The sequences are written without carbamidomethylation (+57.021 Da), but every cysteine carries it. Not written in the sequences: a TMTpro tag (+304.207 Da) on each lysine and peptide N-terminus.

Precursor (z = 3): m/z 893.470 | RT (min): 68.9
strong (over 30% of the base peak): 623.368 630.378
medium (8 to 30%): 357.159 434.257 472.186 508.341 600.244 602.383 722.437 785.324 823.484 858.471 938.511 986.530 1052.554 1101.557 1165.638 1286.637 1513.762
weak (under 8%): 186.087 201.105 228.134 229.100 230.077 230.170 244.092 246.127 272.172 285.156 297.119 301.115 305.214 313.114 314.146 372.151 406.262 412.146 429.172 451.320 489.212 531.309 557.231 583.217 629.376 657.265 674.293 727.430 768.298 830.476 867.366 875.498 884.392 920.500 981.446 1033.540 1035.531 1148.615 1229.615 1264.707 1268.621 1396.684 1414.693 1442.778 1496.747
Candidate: EPVPMQDQGQVLNDTVDGK
Confidence in the match: near certain
Runners-up: n/a
Modified residues: only the fixed ones
Monoisotopic mass: 2677.3878 Da
Intensity explained: 87%
Bond coverage: 18 of 18
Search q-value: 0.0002
From protein: Ras GTPase-activating protein 1 (Rasa1, P50904)
Observed mass: 2677.388 Da
Residues whose order the peaks leave open: none
Fragment matches:
- QG internal, 186.087
- PM-28 internal, 201.105
- QV internal, 228.134
- PM internal, 229.100
- ND internal, 230.077
- QD internal, 244.092
- GQV internal, 285.156
- DQG internal, 301.115
- whole tag, 305.214
- QGQ internal, 314.146
- PMQ internal, 357.159
- QDQ internal, 372.151
- a1, 406.262
- QDQG internal, 429.172
- b1, 434.257
- y1, 451.320
- PMQD internal, 472.186
- y2, 508.341
- b2, 531.309
- PMQDQ internal, 600.244
- a3, 602.383
- y3, 623.368
- b3, 630.378
- PMQDQG internal, 657.265
- y4, 722.437
- b4, 727.430
- y5, 823.484
- a5, 830.476
- b5, 858.471
- y6-18, 920.500
- y6, 938.511
- b6, 986.530
- y7-17, 1035.531
- y7, 1052.554
- b7, 1101.557
- y8-17, 1148.615
- y8, 1165.638
- b8, 1229.615
- y9, 1264.707
- b9-18, 1268.621
- b9, 1286.637
- b10-18, 1396.684
- b10, 1414.693
- b11-17, 1496.747
- b11, 1513.762

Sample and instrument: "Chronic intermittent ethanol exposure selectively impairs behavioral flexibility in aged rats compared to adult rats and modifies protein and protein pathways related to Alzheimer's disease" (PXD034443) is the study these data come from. Sample species: Rattus norvegicus. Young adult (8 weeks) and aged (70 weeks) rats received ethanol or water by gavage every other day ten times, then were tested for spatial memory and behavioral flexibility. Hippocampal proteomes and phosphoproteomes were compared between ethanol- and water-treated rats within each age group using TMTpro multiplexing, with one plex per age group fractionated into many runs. Experimental condition: material: hippocampus; time: young adult (8 weeks old at start); tmt mix: ethanol gavage and water gavage rats; fraction: 14. The sample was digested using trypsin. Instrument of acquisition: Q Exactive HF.